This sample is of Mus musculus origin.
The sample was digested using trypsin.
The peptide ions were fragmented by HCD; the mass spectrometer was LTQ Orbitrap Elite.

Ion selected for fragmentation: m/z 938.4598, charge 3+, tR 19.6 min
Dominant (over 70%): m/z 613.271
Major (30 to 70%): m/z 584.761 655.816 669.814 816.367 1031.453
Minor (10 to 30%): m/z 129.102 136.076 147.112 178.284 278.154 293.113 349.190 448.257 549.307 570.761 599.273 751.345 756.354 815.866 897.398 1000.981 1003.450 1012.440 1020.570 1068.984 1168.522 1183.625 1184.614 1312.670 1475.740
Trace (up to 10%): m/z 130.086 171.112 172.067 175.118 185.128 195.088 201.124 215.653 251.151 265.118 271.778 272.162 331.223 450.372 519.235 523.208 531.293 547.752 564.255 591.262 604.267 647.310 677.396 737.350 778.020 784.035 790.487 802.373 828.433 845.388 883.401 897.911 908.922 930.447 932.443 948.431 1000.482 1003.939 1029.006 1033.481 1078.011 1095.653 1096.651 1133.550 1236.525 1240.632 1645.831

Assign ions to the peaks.
147.112 y1
278.154 y2
349.190 y3
448.257 y4
549.307 y5
677.396 y6
790.487 y7
1020.570 y9
1183.625 y10
1312.670 y11
1475.740 y12
1645.831 y14
845.388 b8
1031.453 b10
1168.522 b11
584.761 b11 2+
613.271 b12 2+
669.814 b13 2+
751.345 b14 2+
815.866 b15 2+
897.398 b16 2+
1012.440 b18 2+
1068.984 b19 2+
129.102 y1-H2O
130.086 y1-NH3
531.293 y5-H2O
604.267 b12-H2O 2+
1003.450 b18-H2O 2+
1003.939 b18-NH3 2+
932.443 prec-H2O 3+
171.112 LG internal
195.088 HG internal
201.124 TV internal
265.118 YT internal
272.162 TVA internal
293.113 YE internal
136.076 immonium Y
816.367 b15 2+ iso1

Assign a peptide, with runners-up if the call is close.
  MSGNGRELGEHGLYEYTELKTVAMK, 99%

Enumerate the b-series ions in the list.
b8, b10, b11, b12, b13, b14, b15, b16, b18 and b19.

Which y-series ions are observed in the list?
y1, y2, y3, y4, y5, y6, y7, y9, y10, y11, y12 and y14.

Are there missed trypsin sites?
After R6 and K20; 2 in total.